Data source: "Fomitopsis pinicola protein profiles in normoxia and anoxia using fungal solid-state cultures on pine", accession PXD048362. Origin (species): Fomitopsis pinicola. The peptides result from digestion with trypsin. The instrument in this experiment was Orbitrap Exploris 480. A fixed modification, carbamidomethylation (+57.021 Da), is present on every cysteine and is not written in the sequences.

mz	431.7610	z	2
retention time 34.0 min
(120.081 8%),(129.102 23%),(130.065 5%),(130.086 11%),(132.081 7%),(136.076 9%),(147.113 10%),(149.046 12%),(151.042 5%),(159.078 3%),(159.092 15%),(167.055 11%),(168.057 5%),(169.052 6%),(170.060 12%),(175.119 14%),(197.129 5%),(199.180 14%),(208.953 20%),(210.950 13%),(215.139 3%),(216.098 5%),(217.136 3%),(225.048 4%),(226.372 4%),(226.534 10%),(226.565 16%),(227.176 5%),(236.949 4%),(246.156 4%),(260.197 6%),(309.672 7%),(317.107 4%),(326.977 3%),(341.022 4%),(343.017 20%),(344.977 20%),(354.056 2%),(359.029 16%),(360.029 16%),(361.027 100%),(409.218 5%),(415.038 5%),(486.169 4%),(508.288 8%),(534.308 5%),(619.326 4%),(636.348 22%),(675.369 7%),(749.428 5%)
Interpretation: LLQVYAR, probability 0.99
Mass error: +0.2 ppm
Intensity explained: 17%
Cleavages seen: 6 of 6
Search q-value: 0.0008
Stretches of unproven order: none
Marked peaks:
175.119	y1
246.156	y2
409.218	y3
508.288	y4
636.348	y5
749.428	y6
227.176	b2
619.326	y5-NH3
199.180	a2
136.076	immonium Y